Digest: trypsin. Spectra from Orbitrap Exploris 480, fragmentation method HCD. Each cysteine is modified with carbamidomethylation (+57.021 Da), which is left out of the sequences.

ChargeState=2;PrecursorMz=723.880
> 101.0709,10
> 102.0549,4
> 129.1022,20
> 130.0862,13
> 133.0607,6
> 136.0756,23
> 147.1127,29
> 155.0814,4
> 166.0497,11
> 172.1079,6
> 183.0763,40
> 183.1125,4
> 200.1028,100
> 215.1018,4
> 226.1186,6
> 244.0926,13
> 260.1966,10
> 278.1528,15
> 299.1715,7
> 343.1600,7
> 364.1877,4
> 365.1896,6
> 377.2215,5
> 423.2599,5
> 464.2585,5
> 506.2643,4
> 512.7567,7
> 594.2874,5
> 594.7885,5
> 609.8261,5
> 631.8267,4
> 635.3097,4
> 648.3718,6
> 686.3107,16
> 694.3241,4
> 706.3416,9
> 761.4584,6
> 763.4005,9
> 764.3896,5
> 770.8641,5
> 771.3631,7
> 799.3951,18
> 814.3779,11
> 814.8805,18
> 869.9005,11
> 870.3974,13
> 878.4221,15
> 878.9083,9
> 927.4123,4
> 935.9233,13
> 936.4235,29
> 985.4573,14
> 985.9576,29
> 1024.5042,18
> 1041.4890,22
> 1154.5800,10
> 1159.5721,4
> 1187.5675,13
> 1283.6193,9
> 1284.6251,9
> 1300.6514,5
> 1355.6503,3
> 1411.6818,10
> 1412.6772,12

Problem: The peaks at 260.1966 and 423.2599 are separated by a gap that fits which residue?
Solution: The match is tyrosine (Y): gap 163.0633, residue mass 163.0633.

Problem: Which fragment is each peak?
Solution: 147.1127 -> y1 +K, 260.1966 -> y2 +I, 423.2599 -> y3 +Y, 648.3718 -> y5 +PQ, 761.4584 -> y6 +L, 609.8261 -> y10++, 686.3107 -> b6, 799.3951 -> b7 +L, 1024.5042 -> b9 +PQ, 512.7567 -> b9++, 1187.5675 -> b10 +Y, 594.2874 -> b10++, 1300.6514 -> b11 +I, 129.1022 -> y1-H2O, 130.0862 -> y1-NH3, 1283.6193 -> b11-NH3, 1159.5721 -> a10, 101.0709 -> imm(Q), 102.0549 -> imm(E), 136.0756 -> imm(Y), 594.7885 -> b10++ 13C, 1284.6251 -> b11-NH3 13C

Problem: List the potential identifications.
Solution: LDRGEDLPQYIK
P(correct): 99%
Looks chimeric with: AQVDQSEGAEIYDKEEVMK, charge 3, m/z 723.67; its peaks: 200.1028 -> b2, 278.1528 -> y2, 299.1715 -> b3, 377.2215 -> y3, 506.2643 -> y4, 635.3097 -> y5, 763.4005 -> y6, 878.4221 -> y7, 1041.4890 -> y8, 1154.5800 -> y9, 1411.6818 -> y12